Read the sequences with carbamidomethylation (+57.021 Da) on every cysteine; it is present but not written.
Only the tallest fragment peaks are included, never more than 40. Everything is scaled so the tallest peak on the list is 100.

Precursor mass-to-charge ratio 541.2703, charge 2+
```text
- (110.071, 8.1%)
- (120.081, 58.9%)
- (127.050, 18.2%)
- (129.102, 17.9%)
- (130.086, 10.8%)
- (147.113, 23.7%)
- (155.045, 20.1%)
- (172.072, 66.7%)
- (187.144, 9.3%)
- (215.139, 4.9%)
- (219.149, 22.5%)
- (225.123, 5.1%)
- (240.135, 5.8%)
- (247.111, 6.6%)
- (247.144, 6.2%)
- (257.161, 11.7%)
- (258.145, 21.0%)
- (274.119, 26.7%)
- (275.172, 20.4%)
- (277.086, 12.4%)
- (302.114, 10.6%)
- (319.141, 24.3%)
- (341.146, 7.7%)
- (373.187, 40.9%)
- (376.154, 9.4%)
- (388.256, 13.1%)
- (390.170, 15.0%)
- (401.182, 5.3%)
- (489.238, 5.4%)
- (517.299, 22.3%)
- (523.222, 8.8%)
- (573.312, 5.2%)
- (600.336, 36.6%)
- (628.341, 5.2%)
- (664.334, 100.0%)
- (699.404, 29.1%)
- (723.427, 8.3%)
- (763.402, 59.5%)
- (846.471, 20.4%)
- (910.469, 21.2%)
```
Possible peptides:
  GNFVM(+15.99)EIQK - 99%
Modifications: oxidation on M5
Molecular formula: C47H76N12O15S
Monoisotopic mass: 1080.5274 Da
Precursor error: -1.2 ppm
Intensity explained: 82%
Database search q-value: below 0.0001
From protein: Hypothetical lipoprotein (Fjoh_5022, A5F9U5)
Location: 107-115
Protein's organism: Flavobacterium johnsoniae
Precursor neutral mass: 1080.526 Da
Order taken from the database: G1-N2
Ion assignments: 120.081 [imm(F)]; 129.102 [y1-H2O]; 130.086 [y1-NH3]; 147.113 [y1]; 155.045 [b2-NH3]; 172.072 [b2]; 219.149 [internal FV-CO]; 247.111 [internal VM(+15.99)]; 247.144 [internal FV]; 257.161 [y2-H2O]; 258.145 [y2-NH3]; 275.172 [y2]; 277.086 [internal M(+15.99)E]; 302.114 [b3-NH3]; 319.141 [b3]; 376.154 [internal VM(+15.99)E]; 388.256 [y3]; 390.170 [internal M(+15.99)EI]; 401.182 [b4-NH3]; 489.238 [internal VM(+15.99)EI]; 517.299 [y4]; 523.222 [internal FVM(+15.99)E]; 600.336 [y5-CH4SO]; 664.334 [y5]; 699.404 [y6-CH4SO]; 763.402 [y6]; 846.471 [y7-CH4SO]; 910.469 [y7]

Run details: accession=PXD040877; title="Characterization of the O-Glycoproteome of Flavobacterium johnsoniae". The sample was taken from Flavobacterium johnsoniae UW101. The digestion used trypsin. Data acquired on Orbitrap Fusion Lumos.